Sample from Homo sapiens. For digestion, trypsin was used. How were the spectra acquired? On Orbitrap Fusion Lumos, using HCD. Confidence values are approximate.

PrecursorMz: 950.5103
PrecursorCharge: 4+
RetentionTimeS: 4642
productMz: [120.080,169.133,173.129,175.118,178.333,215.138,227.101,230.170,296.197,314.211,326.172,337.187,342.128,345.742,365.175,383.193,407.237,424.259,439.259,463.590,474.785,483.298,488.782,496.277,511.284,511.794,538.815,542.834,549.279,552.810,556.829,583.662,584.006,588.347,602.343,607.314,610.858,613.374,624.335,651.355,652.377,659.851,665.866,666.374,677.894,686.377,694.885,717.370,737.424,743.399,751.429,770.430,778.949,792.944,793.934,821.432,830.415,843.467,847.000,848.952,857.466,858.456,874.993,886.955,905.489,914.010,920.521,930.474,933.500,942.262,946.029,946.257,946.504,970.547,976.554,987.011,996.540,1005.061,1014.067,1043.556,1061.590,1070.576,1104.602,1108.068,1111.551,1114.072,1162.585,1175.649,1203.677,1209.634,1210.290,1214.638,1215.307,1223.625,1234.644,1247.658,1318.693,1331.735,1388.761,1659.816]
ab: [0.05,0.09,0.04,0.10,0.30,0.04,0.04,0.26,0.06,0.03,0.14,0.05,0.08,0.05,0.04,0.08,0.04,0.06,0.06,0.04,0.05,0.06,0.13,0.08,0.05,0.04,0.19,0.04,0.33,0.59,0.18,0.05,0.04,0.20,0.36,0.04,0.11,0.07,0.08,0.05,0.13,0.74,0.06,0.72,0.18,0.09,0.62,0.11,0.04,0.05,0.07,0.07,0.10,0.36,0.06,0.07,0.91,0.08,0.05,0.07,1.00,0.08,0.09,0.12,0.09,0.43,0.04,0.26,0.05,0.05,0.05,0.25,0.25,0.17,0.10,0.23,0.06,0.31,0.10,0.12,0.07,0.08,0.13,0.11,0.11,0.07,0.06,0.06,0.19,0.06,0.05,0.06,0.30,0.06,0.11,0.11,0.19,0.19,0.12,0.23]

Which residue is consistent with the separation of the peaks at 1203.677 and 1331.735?
gap=128.058; residue=glutamine (Q); residue mass=128.059

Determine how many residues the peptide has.
Number of residues: 27.

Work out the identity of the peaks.
175.118 y1 +R, 549.279 y4 +WTS, 511.284 y6++ +K(tmt)D, 1247.658 y8 +PE, 624.335 y8++, 1318.693 y9 +A, 659.851 y9++, 717.370 y10++ +D, 1659.816 y12 +PE, 830.415 y12++, 886.955 y13++ +I, 930.474 y14++ +S, 987.011 y15++ +L, 1043.556 y16++ +L, 1108.068 y17++ +E, 1234.644 y20++ +GPV, 424.259 b3++ +(tmt)-MK(tmt)E, 976.554 b4 +E, 488.782 b4++, 1104.602 b5 +Q, 552.810 b5++, 1203.677 b6 +V, 602.343 b6++, 1331.735 b7 +Q, 666.374 b7++, 1388.761 b8 +G, 694.885 b8++, 792.944 b10++ +PV, 857.466 b11++ +E, 914.010 b12++ +L, 970.547 b13++ +L, 1014.067 b14++ +S, 686.377 b8-NH3++, 848.952 b11-NH3++, 905.489 b12-NH3++, 1005.061 b14-H2O++, 1061.590 b15-H2O++, 946.257 precursor-NH3++++, 227.101 int. PE, 326.172 int. PVE, 342.128 int. PED, 383.193 int. GPVE, 230.170 cleaved tag, 946.504 precursor-NH3++++ iso1

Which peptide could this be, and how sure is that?
#1 (tmt)-MK(tmt)EEQVQGPVELLSIPEDAPEK(tmt)DWTSR (99%)

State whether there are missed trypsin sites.
missed=2; after K2 and K22.

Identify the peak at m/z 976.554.
m/z 976.554: b4, the first 4 residues (MKEE), charge 1+.

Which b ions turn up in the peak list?
b3, b4, b5, b6, b7, b8, b10, b11, b12, b13 and b14.

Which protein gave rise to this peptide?
ESF1 homolog (ESF1, Q9H501), residues 394 to 420.